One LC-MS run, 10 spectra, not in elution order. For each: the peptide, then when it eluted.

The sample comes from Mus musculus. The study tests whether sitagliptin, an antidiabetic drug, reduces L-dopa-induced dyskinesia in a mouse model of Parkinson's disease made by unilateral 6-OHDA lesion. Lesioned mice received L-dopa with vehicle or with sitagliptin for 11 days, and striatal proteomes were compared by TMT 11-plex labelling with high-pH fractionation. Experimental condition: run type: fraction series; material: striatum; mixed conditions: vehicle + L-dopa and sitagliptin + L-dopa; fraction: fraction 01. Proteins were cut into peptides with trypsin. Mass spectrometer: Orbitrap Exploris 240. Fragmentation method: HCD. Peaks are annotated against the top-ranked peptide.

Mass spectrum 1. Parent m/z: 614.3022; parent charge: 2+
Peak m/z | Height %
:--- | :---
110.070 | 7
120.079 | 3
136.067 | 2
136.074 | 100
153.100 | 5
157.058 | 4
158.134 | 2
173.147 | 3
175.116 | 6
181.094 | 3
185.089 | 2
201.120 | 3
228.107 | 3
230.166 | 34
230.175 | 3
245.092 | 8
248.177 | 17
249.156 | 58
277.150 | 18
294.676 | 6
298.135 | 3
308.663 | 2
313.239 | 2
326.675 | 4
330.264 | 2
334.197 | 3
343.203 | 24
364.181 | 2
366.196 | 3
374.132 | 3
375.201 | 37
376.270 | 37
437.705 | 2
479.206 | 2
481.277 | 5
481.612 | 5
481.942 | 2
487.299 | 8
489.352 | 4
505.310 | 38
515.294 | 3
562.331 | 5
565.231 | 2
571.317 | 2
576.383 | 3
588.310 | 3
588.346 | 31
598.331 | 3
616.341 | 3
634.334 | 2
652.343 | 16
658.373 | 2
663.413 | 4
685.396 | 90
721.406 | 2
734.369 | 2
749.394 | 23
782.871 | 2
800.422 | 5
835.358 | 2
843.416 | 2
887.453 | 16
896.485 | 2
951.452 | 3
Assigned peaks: 136.074 -> imm. Y, 201.120 -> int(LS), 230.166 -> whole tag, 245.092 -> int(PM(ox)), 249.156 -> a2, 277.150 -> b2, 343.203 -> y4-CH4SO^2, 364.181 -> b3, 366.196 -> y4-H2O^2, 374.132 -> int(PM(ox)E), 375.201 -> y4^2, 376.270 -> y1, 479.206 -> b4, 487.299 -> y2-H2O, 505.310 -> y2, 588.346 -> y3-CH4SO, 634.334 -> y3-H2O, 652.343 -> y3, 685.396 -> y4-CH4SO, 749.394 -> y4, 800.422 -> y5-CH4SO, 887.453 -> y6-CH4SO, 951.452 -> y6
Assignment: YLSDPM(ox)EK(tmt)
Conf.: almost certain
Close rivals: none close
Elution time: 27.7 minutes

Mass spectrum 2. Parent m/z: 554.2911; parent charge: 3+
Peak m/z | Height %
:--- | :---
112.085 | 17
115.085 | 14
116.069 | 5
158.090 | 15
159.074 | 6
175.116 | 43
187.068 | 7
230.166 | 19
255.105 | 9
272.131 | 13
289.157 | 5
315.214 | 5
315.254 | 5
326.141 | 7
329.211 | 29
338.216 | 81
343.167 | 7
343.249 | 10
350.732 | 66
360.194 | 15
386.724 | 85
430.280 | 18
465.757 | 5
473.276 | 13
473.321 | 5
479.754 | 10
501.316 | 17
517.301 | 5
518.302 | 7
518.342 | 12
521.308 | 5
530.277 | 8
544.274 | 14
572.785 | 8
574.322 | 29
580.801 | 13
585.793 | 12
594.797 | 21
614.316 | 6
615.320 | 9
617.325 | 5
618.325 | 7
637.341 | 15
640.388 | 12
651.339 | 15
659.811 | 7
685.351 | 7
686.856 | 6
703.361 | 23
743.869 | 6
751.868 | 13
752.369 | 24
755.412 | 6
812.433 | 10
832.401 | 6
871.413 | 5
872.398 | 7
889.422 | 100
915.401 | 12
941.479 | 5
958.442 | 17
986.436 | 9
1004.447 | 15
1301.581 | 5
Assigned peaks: 112.085 -> imm. R-NH3, 158.090 -> y1-NH3, 159.074 -> int(SA), 175.116 -> y1, 187.068 -> int(GE), 230.166 -> whole tag, 272.131 -> y2-NH3, 289.157 -> y2, 315.254 -> a1, 329.211 -> b4^2, 343.167 -> y3-NH3, 343.249 -> b1, 360.194 -> y3, 386.724 -> b5^2, 430.280 -> b2, 473.276 -> y4, 473.321 -> a3, 479.754 -> b7^2, 501.316 -> b3, 544.274 -> b8^2, 574.322 -> y5, 585.793 -> b9-H2O^2, 594.797 -> b9^2, 640.388 -> b4-NH3, 651.339 -> b10^2, 659.811 -> y12^2, 685.351 -> y6-H2O, 686.856 -> b11^2, 703.361 -> y6, 755.412 -> b5-NH3, 812.433 -> b6-NH3, 832.401 -> y7, 871.413 -> y8-H2O, 872.398 -> y8-NH3, 889.422 -> y8, 941.479 -> b7-NH3, 986.436 -> y9-H2O, 1004.447 -> y9, 1301.581 -> y12-NH3
Assignment: (tmt)-ISARN(deam)GEETLANR
Conf.: almost certain
Close rivals: none close
Elution time: 29.8 minutes

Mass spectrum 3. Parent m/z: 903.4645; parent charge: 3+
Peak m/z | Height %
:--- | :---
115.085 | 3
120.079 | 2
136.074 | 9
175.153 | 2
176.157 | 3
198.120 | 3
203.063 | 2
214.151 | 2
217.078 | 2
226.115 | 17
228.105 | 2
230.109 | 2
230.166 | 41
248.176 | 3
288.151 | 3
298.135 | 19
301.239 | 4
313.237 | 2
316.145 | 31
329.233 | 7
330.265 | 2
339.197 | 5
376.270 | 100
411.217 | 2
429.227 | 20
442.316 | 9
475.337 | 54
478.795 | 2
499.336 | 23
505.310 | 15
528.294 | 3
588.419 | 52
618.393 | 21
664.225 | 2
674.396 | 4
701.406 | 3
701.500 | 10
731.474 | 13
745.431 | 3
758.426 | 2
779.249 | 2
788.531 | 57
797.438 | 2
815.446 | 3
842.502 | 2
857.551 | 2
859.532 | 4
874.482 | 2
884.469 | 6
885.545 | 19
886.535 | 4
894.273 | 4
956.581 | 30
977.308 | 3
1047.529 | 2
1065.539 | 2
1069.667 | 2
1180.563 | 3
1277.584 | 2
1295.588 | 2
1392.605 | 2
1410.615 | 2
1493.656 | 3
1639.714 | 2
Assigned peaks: 136.074 -> imm. Y, 198.120 -> int(PQ-CO), 217.078 -> int(DT), 226.115 -> int(PQ), 230.109 -> int(TQ), 230.166 -> whole tag, 301.239 -> a1, 329.233 -> b1, 339.197 -> int(QLP), 376.270 -> y1, 442.316 -> b2, 478.795 -> y6^2, 499.336 -> b3, 505.310 -> y2, 618.393 -> y3, 701.406 -> b4, 731.474 -> y4, 758.426 -> b5, 797.438 -> b6-H2O, 815.446 -> b6, 842.502 -> y5-NH3, 859.532 -> y5, 884.469 -> b7-H2O, 956.581 -> y6, 1047.529 -> b8-H2O, 1065.539 -> b8, 1069.667 -> y7, 1180.563 -> b9, 1277.584 -> b10-H2O, 1295.588 -> b10, 1392.605 -> b11-H2O, 1410.615 -> b11, 1493.656 -> b12-H2O, 1639.714 -> b13
Assignment: (tmt)-VLGW(ox)GGSYDDDTQLPQILEK(tmt)
Conf.: highly likely
Close rivals: none close
Elution time: 104.4 minutes

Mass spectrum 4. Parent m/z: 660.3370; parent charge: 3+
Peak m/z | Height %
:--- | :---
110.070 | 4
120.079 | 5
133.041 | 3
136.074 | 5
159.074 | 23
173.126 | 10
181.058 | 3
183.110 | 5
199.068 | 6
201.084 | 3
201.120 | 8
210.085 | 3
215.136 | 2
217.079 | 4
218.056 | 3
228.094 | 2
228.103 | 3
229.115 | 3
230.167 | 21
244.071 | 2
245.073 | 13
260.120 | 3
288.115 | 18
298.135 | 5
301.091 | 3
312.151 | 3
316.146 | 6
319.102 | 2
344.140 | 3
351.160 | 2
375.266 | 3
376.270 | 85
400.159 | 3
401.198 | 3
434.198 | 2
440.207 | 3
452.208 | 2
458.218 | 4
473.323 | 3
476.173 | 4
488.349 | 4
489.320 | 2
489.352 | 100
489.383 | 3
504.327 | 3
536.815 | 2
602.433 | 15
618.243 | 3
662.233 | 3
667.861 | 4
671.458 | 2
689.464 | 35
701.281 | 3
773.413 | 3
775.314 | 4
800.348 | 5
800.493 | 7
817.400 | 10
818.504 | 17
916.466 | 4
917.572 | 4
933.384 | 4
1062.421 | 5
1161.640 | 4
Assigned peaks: 133.041 -> imm. C(cam), 159.074 -> b2, 173.126 -> int(TV-CO), 183.110 -> int(TV-H2O), 199.068 -> int(ES-H2O), 201.084 -> int(AE), 201.120 -> int(TV), 217.079 -> int(ES), 218.056 -> int(GC(cam)), 229.115 -> int(EV), 230.167 -> whole tag, 245.073 -> int(DE), 260.120 -> a3, 288.115 -> b3, 298.135 -> int(TVD-H2O), 301.091 -> int(GC(cam)T-H2O), 316.146 -> int(TVD), 319.102 -> int(GC(cam)T), 344.140 -> int(VDE), 376.270 -> y1, 401.198 -> b4, 440.207 -> b5-H2O, 458.218 -> b5, 476.173 -> int(C(cam)TVD), 489.352 -> y2, 602.433 -> y3, 618.243 -> b6, 671.458 -> y4-H2O, 689.464 -> y4, 701.281 -> b7-H2O, 800.348 -> b8-H2O, 800.493 -> y5-H2O, 818.504 -> y5, 917.572 -> y6, 933.384 -> b9, 1062.421 -> b10, 1161.640 -> y8
Assignment: SAELGC(cam)TVDEVESLIK(tmt)
Conf.: almost certain
Close rivals: none close
Elution time: 94.7 minutes

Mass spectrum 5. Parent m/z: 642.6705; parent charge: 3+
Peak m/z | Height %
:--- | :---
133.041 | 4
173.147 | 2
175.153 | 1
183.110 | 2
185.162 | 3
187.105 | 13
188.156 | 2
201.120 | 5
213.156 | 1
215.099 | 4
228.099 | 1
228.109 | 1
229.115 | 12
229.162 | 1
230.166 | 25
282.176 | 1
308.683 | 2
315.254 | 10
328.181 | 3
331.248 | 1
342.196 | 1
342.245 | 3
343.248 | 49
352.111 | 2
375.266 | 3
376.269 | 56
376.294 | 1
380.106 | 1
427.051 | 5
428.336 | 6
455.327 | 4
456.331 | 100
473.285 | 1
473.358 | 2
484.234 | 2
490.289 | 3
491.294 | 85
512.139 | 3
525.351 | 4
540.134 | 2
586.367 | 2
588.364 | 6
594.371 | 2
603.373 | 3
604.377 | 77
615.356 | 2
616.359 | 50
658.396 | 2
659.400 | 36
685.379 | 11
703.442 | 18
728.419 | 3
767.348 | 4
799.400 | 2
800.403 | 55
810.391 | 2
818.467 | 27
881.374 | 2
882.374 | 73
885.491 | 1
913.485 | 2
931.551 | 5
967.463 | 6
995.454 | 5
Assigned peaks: 133.041 -> imm. C(cam), 185.162 -> int(VL-CO), 187.105 -> int(DV-CO), 201.120 -> int(DI-CO), 213.156 -> int(VL), 215.099 -> int(DV), 229.115 -> int(DI), 230.166 -> whole tag, 315.254 -> a1, 328.181 -> int(LDV), 342.196 -> int(DIL), 343.248 -> b1, 376.269 -> y1, 380.106 -> int(C(triox)DI), 427.051 -> int(C(cam)C(triox)D), 428.336 -> a2, 456.331 -> b2, 473.285 -> y2-H2O, 491.294 -> y2, 540.134 -> int(IC(cam)C(triox)D), 586.367 -> y3-H2O, 588.364 -> a3, 604.377 -> y3, 616.359 -> b3, 703.442 -> y4, 767.348 -> b4, 818.467 -> y5, 882.374 -> b5, 931.551 -> y6, 967.463 -> a6, 995.454 -> b6
Assignment: (tmt)-LIC(cam)C(triox)DILDVLDK(tmt)
Conf.: highly likely
Close rivals: none close
Elution time: 129.1 minutes

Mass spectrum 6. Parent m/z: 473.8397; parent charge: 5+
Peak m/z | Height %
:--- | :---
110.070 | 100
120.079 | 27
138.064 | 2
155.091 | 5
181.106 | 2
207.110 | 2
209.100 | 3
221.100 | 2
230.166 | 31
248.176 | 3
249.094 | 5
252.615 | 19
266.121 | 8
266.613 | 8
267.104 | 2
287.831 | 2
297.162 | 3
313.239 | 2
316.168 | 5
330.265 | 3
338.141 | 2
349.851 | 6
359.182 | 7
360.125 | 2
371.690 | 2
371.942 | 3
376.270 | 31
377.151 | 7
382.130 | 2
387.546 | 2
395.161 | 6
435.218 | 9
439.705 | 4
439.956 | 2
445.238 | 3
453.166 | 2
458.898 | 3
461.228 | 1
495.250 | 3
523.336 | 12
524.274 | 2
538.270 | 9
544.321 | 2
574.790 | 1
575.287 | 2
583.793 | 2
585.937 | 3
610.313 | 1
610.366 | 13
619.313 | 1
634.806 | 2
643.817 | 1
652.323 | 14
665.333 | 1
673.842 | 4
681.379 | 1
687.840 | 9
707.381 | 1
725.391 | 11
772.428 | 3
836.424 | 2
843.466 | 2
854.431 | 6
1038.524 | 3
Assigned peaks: 110.070 -> imm. H, 120.079 -> imm. F, 181.106 -> int(AH-CO), 209.100 -> int(AH), 230.166 -> whole tag, 249.094 -> b2-NH3, 266.121 -> b2, 266.613 -> b4^2, 267.104 -> int(EH), 297.162 -> b5^3, 316.168 -> b6^3, 338.141 -> int(AHE), 359.182 -> b7^3, 376.270 -> y1, 377.151 -> b3-H2O, 382.130 -> int(HED), 395.161 -> b3, 435.218 -> b9^3, 445.238 -> b5^2, 453.166 -> int(DAHE), 458.898 -> b10^3, 523.336 -> y2, 538.270 -> b7^2, 544.321 -> int(K(tmt)GE), 585.937 -> b13^3, 610.366 -> y3, 643.817 -> b9-NH3^2, 652.323 -> b9^2, 681.379 -> int(EHK(tmt)G), 687.840 -> b10^2, 707.381 -> y4-H2O, 725.391 -> y4, 836.424 -> y5-H2O, 854.431 -> y5
Assignment: HQEHK(tmt)GEIDAHEDSFK(tmt)
Conf.: almost certain
Close rivals: none close
Elution time: 21.0 minutes

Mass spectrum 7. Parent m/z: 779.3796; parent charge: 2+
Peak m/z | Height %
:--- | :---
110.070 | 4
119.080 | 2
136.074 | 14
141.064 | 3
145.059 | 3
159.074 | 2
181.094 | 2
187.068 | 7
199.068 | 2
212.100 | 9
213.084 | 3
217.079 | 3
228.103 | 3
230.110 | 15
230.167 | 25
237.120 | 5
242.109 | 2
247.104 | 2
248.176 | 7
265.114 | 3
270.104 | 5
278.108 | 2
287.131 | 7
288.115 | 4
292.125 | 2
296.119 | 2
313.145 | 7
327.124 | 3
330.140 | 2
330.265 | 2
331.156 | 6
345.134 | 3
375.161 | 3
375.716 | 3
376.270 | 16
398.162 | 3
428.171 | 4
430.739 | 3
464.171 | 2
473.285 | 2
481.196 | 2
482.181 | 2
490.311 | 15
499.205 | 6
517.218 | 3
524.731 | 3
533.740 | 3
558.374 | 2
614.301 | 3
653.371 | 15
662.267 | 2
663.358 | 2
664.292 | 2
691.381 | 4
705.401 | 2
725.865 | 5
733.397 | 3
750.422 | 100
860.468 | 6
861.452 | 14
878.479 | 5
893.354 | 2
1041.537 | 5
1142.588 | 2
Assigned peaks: 136.074 -> imm. Y, 159.074 -> a2, 187.068 -> b2, 199.068 -> int(DT-H2O), 212.100 -> int(TQ-H2O), 217.079 -> int(DT), 230.110 -> int(TQ), 230.167 -> whole tag, 237.120 -> int(TY-CO), 247.104 -> int(TY-H2O), 265.114 -> int(TY), 270.104 -> b3-H2O, 278.108 -> int(YN), 288.115 -> b3, 292.125 -> int(YQ), 313.145 -> int(TQT-H2O), 327.124 -> int(DTQ-H2O), 331.156 -> int(TQT), 345.134 -> int(DTQ), 375.161 -> int(PYN), 376.270 -> y1, 398.162 -> b4-H2O, 473.285 -> y2-NH3, 490.311 -> y2, 499.205 -> b5-H2O, 517.218 -> b5, 653.371 -> y3, 662.267 -> b6-H2O, 733.397 -> y4-NH3, 750.422 -> y4, 861.452 -> y5-NH3, 878.479 -> y5, 1041.537 -> y6, 1142.588 -> y7
Assignment: ADTQTYQPYNK(tmt)
Conf.: almost certain
Close rivals: none close
Elution time: 30.6 minutes

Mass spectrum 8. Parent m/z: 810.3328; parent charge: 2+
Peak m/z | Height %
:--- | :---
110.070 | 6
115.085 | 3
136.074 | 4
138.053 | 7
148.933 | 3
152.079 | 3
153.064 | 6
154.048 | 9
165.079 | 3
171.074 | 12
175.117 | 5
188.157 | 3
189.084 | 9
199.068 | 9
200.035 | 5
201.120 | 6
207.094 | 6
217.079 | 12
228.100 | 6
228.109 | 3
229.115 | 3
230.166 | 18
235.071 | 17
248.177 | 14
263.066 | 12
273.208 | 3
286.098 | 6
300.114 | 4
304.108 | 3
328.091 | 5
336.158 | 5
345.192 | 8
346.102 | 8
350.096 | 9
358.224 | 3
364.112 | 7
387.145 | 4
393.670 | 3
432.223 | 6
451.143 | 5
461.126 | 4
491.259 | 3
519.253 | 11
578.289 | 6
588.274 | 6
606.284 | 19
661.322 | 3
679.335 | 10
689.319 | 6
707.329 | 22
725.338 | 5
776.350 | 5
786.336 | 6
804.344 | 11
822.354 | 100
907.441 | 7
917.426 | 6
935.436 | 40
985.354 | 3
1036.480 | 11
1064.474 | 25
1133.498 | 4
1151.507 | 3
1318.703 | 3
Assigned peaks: 189.084 -> y2-H2O, 199.068 -> int(TN(deam)-H2O), 201.120 -> int(N(deam)L-CO), 207.094 -> y2, 217.079 -> int(TN(deam)), 229.115 -> int(N(deam)L), 230.166 -> whole tag, 235.071 -> int(SM(ox)), 263.066 -> int(M(ox)D), 304.108 -> y3-H2O, 345.192 -> b1, 346.102 -> int(ESM(ox)-H2O), 350.096 -> int(SM(ox)D), 364.112 -> int(ESM(ox)), 432.223 -> b2, 451.143 -> y4-H2O, 491.259 -> a3, 519.253 -> b3, 578.289 -> a4, 588.274 -> b4-H2O, 606.284 -> b4, 679.335 -> a5, 689.319 -> b5-H2O, 707.329 -> b5, 804.344 -> b6-H2O, 822.354 -> b6, 907.441 -> a7, 917.426 -> b7-H2O, 935.436 -> b7, 1036.480 -> a8, 1064.474 -> b8, 1133.498 -> b9-H2O, 1151.507 -> b9
Assignment: (tmt)-DSSSTN(deam)LESM(ox)DTS
Conf.: almost certain
Close rivals: none close
Elution time: 38.7 minutes

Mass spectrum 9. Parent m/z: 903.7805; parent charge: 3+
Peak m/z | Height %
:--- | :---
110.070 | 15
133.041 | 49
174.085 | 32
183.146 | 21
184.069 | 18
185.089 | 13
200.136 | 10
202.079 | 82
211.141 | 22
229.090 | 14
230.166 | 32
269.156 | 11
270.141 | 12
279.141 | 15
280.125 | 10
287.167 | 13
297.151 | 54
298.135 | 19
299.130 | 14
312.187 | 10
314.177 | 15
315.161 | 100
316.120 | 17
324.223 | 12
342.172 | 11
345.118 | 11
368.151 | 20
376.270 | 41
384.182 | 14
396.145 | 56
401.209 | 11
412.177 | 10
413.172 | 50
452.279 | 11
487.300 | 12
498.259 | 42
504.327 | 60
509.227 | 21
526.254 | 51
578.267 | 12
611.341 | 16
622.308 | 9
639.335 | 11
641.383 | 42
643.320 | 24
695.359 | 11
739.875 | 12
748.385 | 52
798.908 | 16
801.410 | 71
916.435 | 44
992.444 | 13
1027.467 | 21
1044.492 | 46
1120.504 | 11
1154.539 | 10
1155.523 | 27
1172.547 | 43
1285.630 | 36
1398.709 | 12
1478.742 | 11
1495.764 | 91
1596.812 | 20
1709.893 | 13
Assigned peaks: 110.070 -> imm. H, 133.041 -> imm. C(cam), 174.085 -> a2, 183.146 -> int(PL-CO), 184.069 -> b2-H2O, 185.089 -> int(PS), 202.079 -> b2, 211.141 -> int(PL), 229.090 -> int(GGN), 230.166 -> whole tag, 287.167 -> a3, 297.151 -> b3-H2O, 298.135 -> b3-NH3, 299.130 -> int(PSGG), 312.187 -> int(LTP), 315.161 -> b3, 316.120 -> int(SGGN), 324.223 -> int(PLL), 342.172 -> int(GGNI), 345.118 -> int(C(cam)PS), 376.270 -> y1, 401.209 -> y4^2, 413.172 -> int(PSGGN), 452.279 -> int(PLLQ), 487.300 -> y2-NH3, 504.327 -> y2, 526.254 -> int(PSGGNI), 578.267 -> y7-NH3^2, 641.383 -> y3, 643.320 -> y8^2, 695.359 -> int(PLLQQD), 739.875 -> y10-NH3^2, 748.385 -> y10^2, 798.908 -> y11^2, 801.410 -> y4, 916.435 -> y5, 1027.467 -> y6-NH3, 1044.492 -> y6, 1154.539 -> y7-H2O, 1155.523 -> y7-NH3, 1172.547 -> y7, 1285.630 -> y8, 1398.709 -> y9, 1478.742 -> y10-NH3, 1495.764 -> y10, 1596.812 -> y11, 1709.893 -> y12
Assignment: NSLC(cam)PSGGNILTPLLQQDC(cam)HQK(tmt)
Conf.: almost certain
Close rivals: none close
Elution time: 70.2 minutes

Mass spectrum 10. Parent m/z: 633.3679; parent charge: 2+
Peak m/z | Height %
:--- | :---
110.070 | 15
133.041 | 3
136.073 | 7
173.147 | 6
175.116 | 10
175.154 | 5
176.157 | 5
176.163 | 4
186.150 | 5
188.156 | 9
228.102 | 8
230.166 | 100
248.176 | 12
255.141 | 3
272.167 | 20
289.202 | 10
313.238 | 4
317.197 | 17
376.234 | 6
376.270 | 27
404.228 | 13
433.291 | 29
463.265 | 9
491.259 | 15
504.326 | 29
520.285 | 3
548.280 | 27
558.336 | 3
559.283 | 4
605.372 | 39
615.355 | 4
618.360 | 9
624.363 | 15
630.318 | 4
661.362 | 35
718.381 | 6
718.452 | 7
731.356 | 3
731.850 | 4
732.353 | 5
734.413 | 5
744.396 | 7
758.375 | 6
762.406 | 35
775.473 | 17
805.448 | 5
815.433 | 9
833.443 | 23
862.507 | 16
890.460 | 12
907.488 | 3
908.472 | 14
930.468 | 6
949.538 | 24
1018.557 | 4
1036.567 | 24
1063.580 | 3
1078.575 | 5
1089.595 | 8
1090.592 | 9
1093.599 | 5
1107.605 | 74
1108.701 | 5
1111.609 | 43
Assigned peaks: 230.166 -> whole tag, 289.202 -> a1, 317.197 -> b1, 376.234 -> a2, 376.270 -> y1, 404.228 -> b2, 433.291 -> y2, 463.265 -> a3, 491.259 -> b3, 504.326 -> y3, 520.285 -> a4, 548.280 -> b4, 605.372 -> y4, 624.363 -> precursor-H2O^2, 661.362 -> b5, 718.452 -> y5, 734.413 -> a6, 744.396 -> b6-H2O, 762.406 -> b6, 775.473 -> y6, 805.448 -> a7, 815.433 -> b7-H2O, 833.443 -> b7, 862.507 -> y7, 890.460 -> b8, 949.538 -> y8
Assignment: (tmt)-SSSGLTAGK(tmt)
Conf.: almost certain
Close rivals: none close
Elution time: 29.6 minutes